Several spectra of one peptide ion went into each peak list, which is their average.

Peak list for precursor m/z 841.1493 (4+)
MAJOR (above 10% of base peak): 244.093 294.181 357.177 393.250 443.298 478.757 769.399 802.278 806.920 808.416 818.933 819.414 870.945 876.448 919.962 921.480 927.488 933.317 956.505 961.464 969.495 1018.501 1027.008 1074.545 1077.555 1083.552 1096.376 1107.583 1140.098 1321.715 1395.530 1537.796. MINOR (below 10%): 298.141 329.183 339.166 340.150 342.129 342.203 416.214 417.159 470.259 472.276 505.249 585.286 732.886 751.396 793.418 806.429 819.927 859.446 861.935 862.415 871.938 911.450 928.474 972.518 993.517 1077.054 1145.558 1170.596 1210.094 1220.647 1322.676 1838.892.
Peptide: C[Pyro-carbamidomethyl]SDHTAFMYLGELIEFSNTDDLFTKPAKK
Reliability: 0.90
Modifications: cyclised carbamidomethylation on C1 | Monoisotopic mass: 3360.5683 Da | Explained intensity: 14% | Bonds covered: 10 of 28 | Organism: Escherichia coli | Order not shown by the fragments: C1-F7, G11-E12, S17-K25, P26-K29
Assignments: 443.298: y4, 732.886: y13++, 806.429: y14++, 870.945: y15++, 927.488: y16++, 1077.054: y19++, 802.278: b7, 933.317: b8, 1096.376: b9, 1395.530: b12, 861.935: y15-H2O++, 862.415: y15-NH3++, 806.920: y14++ M+1, 1077.555: y19++ M+1

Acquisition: Organism(s): Escherichia coli. Ions fragmented via HCD.